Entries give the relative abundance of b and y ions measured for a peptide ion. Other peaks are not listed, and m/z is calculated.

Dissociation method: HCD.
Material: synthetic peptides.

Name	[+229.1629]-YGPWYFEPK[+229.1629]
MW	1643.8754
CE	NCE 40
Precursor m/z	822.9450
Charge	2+
376.276   250 [y1+]
393.234   260 [b1+]
450.255   230 [b2+]
473.328   1000 [y2+]
547.308   30 [b3+]
602.371   70 [y3+]
733.387   160 [b4+]
749.440   120 [y4+]
896.450   180 [b5+]
912.503   80 [y5+]
1043.519   100 [b6+]
1098.582   20 [y6+]
1172.561   100 [b7+]
1195.635   30 [y7+]
1252.656   30 [y8+]

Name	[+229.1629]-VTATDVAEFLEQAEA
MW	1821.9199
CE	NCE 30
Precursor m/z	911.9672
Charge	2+
219.098   20 [y2+]
290.135   20 [y3+]
329.239   50 [b1+]
418.193   30 [y4+]
430.286   20 [b2+]
501.323   50 [b3+]
602.371   40 [b4+]
717.398   310 [b5+]
816.466   440 [b6+]
887.504   330 [b7+]
1016.546   1000 [b8+]
1163.615   440 [b9+]
1276.699   220 [b10+]
1405.741   180 [b11+]

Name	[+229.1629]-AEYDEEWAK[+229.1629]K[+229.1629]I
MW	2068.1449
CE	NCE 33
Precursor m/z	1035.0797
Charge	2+
301.207   330 [b1+]
430.250   480 [b2+]
489.360   320 [y2+]
552.371   260 [y5++]
593.313   190 [b3+]
616.892   180 [y6++]
681.413   650 [y7++]
708.340   1000 [b4+]
790.904   210 [b9++]
820.458   180 [y9++]
837.383   120 [b5+]
846.618   280 [y3+]
917.655   330 [y4+]
966.425   410 [b6+]
969.532   840 [b10++]
1103.734   410 [y5+]
1152.505   190 [b7+]
1223.542   190 [b8+]
1232.777   200 [y6+]
1361.819   470 [y7+]
1580.800   100 [b9+]
1639.910   140 [y9+]

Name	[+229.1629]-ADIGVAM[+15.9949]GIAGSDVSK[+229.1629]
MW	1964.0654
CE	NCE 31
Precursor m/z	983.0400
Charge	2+
301.207   190 [b1+]
376.276   280 [y1+]
416.234   1000 [b2+]
463.308   330 [y2+]
529.318   320 [b3+]
562.376   550 [y3+]
586.340   310 [b4+]
677.403   100 [y4+]
685.408   470 [b5+]
756.445   300 [b6+]
764.435   80 [y5+]
821.457   260 [y6+]
892.494   310 [y7+]
903.481   80 [b7+]
960.502   50 [b8+]
1005.578   40 [y8+]
1062.599   150 [y9+]
1073.586   70 [b9+]
1144.623   40 [b10+]
1209.635   30 [y10+]
1280.672   40 [y11+]
1403.704   20 [b13+]
1436.762   20 [y13+]

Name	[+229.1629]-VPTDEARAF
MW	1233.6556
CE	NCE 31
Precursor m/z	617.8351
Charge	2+
166.086   30 [y1+]
237.123   30 [y2+]
329.239   560 [b1+]
453.719   30 [y8++]
464.262   240 [y4+]
499.777   170 [b7++]
527.339   20 [b3+]
535.296   50 [b8++]
593.304   300 [y5+]
642.366   290 [b4+]
708.331   20 [y6+]
771.409   210 [b5+]
809.379   30 [y7+]
842.446   40 [b6+]
906.432   1000 [y8+]